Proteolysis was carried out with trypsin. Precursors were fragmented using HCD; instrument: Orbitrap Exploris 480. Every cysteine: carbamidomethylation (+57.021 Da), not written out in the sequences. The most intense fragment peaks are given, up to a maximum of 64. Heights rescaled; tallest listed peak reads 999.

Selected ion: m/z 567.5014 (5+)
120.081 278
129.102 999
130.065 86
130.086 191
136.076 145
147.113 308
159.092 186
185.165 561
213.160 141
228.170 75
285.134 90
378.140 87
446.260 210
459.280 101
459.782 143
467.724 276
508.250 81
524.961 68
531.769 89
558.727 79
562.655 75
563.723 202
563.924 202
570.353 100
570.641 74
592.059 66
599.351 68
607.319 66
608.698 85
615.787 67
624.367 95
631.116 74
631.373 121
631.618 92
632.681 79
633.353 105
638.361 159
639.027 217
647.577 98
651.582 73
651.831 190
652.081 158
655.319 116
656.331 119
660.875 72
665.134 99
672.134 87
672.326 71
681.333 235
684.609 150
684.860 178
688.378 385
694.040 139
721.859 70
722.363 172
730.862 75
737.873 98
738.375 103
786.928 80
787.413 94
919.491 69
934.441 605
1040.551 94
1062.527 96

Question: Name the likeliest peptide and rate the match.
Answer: {"VLQEHFPSSVHQALVVKPDNFWQK": "confident"}

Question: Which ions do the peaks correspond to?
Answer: 120.081 -> immonium F; 129.102 -> y1-H2O; 130.086 -> y1-NH3; 147.113 -> y1; 159.092 -> immonium W; 185.165 -> a2; 213.160 -> b2; 467.724 -> y7++; 508.250 -> internal-LQEH; 524.961 -> y13+++; 531.769 -> y8++; 570.641 -> y14+++; 607.319 -> b5; 632.681 -> y16+++; 694.040 -> y18+++; 721.859 -> b13-H2O++; 722.363 -> y5; 730.862 -> b13++; 786.928 -> y13++; 787.413 -> b14++; 934.441 -> y7; 1040.551 -> y18++; 1062.527 -> y8